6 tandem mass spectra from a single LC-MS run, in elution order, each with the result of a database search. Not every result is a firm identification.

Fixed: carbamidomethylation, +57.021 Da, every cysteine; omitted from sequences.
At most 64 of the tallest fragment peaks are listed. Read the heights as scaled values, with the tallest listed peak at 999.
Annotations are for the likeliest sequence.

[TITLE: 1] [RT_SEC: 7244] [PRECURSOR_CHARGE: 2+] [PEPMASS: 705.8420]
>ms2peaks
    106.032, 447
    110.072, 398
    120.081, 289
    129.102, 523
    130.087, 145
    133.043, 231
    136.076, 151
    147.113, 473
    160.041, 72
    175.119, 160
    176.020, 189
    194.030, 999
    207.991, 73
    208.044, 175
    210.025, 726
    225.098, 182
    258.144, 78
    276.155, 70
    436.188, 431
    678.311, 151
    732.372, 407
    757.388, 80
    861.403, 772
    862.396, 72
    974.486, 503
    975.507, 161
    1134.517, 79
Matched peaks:
ion	m/z
y1 +K	147.113
y2 +E	276.155
y3 +C	436.188
y5 +EI	678.311
b6	732.372
b7 +E	861.403
b8 +I	974.486
b9 +C	1134.517
y1-H2O	129.102
y1-NH3	130.087
y2-H2O	258.144
imm(F)	120.081
imm(C(cam))	133.043
Putative peptide: REALFDEICEK picked at isotope +1, 0.99

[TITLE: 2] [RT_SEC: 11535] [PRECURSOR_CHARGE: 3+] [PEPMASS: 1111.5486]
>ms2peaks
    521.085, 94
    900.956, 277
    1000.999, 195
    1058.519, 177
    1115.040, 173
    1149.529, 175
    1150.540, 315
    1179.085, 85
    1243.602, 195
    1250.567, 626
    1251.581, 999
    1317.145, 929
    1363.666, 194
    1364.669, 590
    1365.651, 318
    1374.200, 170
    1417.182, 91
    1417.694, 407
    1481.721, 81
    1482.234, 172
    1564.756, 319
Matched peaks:
ion	m/z
y16++	900.956
y18++ +EA	1000.999
y19++ +D	1058.519
y20++ +L	1115.040
y21++ +Q	1179.085
y22++ +E	1243.602
y23++ +F	1317.145
y25++ +SI	1417.182
y26++ +E	1481.721
y24-H2O++	1364.669
y25++ isotope	1417.694
y26++ isotope	1482.234
Putative peptide: GLAGAESIFEQLDEAPEVDTGTVEKERVEGR picked at isotope +1, 0.65 / GLAGAESIFEQLDEAPEVDTGTIEKDRVEGR picked at isotope +1, 0.25
The fragments do not clearly separate these candidates.

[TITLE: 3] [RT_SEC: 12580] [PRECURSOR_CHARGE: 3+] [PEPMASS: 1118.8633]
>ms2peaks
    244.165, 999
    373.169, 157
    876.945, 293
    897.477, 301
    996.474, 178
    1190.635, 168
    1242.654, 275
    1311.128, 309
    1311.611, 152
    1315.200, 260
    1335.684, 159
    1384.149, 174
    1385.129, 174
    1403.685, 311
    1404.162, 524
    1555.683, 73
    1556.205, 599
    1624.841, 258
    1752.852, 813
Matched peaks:
ion	m/z
y2 +PK	244.165
y18++	996.474
y25++	1384.149
b28++	1555.683
GDLS internal	373.169
Putative peptide: WSEALFGYTIGHPDGDLSFDERDSAPFVPK picked at isotope +1, 0.60 / something else, 0.40

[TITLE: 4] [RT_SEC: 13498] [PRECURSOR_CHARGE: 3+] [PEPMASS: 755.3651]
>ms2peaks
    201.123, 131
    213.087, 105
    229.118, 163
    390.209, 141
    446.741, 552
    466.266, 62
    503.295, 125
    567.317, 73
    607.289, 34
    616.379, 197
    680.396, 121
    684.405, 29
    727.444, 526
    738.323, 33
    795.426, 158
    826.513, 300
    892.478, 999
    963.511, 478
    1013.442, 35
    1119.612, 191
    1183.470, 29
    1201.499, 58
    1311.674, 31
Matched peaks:
ion	m/z
y4	466.266
y5 +T	567.317
y6 +L	680.396
y7 +D	795.426
y8 +P	892.478
y8++	446.741
y9 +A	963.511
y11 +GV	1119.612
b9	1013.442
b11 +MG	1201.499
y2-NH3	201.123
b6-H2O	607.289
b7-H2O	738.323
b11-H2O	1183.470
PD internal	213.087
DL internal	229.118
Putative peptide: TGTFFAMEQMGVAPDLTTFAK picked at isotope +1, 0.90

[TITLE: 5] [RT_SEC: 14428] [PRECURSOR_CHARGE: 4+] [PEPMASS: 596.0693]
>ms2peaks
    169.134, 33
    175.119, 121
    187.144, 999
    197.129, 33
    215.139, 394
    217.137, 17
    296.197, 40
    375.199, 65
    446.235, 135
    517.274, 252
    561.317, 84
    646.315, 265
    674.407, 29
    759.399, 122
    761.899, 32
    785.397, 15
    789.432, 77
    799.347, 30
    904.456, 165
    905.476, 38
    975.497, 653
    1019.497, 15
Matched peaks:
ion	m/z
y1 +R	175.119
y3 +AE	375.199
y4 +A	446.235
y5 +A	517.274
y6 +E	646.315
y7 +I	759.399
b2 +LT	215.139
b14++	761.899
b2-H2O	197.129
b3-H2O	296.197
a2	187.144
Putative peptide: LTVMAEAHKLVEEAVIEAAAER picked at isotope +1, 0.90

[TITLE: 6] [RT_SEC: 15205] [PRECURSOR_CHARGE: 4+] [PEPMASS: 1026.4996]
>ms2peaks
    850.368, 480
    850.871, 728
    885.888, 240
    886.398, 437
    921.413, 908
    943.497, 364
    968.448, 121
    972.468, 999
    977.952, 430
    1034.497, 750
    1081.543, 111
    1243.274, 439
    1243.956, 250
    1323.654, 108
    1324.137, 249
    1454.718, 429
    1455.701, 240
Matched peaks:
ion	m/z
y15++	850.368
y16++ +A	885.888
y17++ +A	921.413
y18++ +I	977.952
y19++ +L	1034.497
y25++	1323.654
b13	1454.718
y15++ isotope	850.871
Putative peptide: IEMPFGDTHLAELPDGPLVLIAAGTGMGQMHSLVEHCR picked at isotope +3, 0.60 / something else, 0.40

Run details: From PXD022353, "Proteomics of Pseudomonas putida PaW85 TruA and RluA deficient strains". In terms of species, the sample is from Pseudomonas putida KT2440. Sample details: strain: PaW85 (KT2440 isogenic); material: whole cells; genotype: truA deletion; medium: M9 glucose + casamino acids; time: mid-log phase. The proteins underwent trypsin digestion. These spectra were measured on LTQ Orbitrap XL.